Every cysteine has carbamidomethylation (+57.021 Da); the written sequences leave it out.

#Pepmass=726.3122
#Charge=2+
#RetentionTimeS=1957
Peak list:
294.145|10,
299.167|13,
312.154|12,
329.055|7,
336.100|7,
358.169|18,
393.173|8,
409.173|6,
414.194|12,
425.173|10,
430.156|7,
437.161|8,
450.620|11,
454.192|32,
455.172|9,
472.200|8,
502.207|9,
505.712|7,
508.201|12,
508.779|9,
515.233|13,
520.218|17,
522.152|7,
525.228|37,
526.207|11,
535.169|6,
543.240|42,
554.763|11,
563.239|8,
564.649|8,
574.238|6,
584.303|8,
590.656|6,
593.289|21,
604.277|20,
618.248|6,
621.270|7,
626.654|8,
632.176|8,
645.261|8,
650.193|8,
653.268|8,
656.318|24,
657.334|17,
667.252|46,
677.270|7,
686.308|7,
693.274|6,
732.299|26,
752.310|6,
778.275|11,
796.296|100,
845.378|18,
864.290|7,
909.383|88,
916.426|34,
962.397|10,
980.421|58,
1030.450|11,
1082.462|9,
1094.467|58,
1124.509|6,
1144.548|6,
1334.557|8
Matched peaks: internal INA (299.167); internal DINA (414.194); b4-H2O (454.192); b4-NH3 (455.172); b4 (472.200); y4-H2O (502.207); y4 (520.218); b5-H2O (525.228); b5-NH3 (526.207); internal EM(ox)EE (535.169); b5 (543.240); y10++ (604.277); y11-NH3++ (653.268); b6 (656.318); y5 (667.252); y6-CH4SO (732.299); y6-H2O (778.275); y6 (796.296); y7-CH4SO (845.378); y7 (909.383); y8-CH4SO (916.426); y8-H2O (962.397); y8 (980.421); y9 (1094.467)
Peptide call: EDINAIEM(ox)EEDK
Confidence in the match: near certain, 99%
Also possible: none
Modifications: oxidation on M8; Intensity explained: 66%; Species: Bos taurus; Residues the ladder does not order: E1-D2, E9-K12

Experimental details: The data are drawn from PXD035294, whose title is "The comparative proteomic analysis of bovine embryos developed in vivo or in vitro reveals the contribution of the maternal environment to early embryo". The sample under study is from Bos taurus. Sample details: material: pool of 4 embryos; time: blastocyst. Peptides were produced with trypsin as the protease. The data come from timsTOF.